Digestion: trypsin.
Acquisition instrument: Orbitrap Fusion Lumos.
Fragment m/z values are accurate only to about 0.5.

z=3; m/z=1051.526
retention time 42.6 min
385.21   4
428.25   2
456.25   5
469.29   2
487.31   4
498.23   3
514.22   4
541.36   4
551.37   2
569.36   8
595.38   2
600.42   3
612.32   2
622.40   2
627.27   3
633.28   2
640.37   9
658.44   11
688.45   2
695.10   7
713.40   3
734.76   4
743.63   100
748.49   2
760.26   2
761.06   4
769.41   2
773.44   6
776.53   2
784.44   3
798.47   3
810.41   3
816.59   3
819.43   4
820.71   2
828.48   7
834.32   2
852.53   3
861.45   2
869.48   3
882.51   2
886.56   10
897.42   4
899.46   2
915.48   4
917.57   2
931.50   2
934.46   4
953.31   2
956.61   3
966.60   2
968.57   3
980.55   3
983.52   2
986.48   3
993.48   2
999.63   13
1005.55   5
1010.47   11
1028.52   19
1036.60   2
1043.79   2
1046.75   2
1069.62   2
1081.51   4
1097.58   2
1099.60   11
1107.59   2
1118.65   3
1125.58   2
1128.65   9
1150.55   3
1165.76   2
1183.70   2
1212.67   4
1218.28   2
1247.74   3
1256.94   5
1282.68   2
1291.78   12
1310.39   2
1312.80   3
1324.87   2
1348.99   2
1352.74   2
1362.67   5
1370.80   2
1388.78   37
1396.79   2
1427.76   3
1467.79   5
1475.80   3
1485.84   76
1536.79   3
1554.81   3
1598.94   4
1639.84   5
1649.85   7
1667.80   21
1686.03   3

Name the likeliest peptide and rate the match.
APSAELAPDQKDEDSLPPYEILDQILER
Match confidence: confident

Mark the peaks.
y5 (658.44), y6 (773.44), y7 (886.56), y8 (999.63), y9 (1128.65), y10 (1291.78), y11 (1388.78), y12 (1485.84), y12²⁺ (743.63), y13 (1598.94), y14 (1686.03), b5 (456.25), b6 (569.36), b7 (640.37), b9 (852.53), b10 (980.55), b13 (1352.74), b15 (1554.81), b16 (1667.80), b18²⁺ (931.50), y7-NH3 (869.48), y11-H2O (1370.80), b6-H2O (551.37), b7-H2O (622.40), b16-H2O (1649.85)

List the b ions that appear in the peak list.
b5, b6, b7, b9, b10, b13, b15, b16 and b18.

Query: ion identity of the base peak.
m/z 743.63, ion y12²⁺, the last 12 residues (PPYEILDQILER), charge 2+.

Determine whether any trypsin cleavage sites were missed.
The number of missed sites is 1: after K11.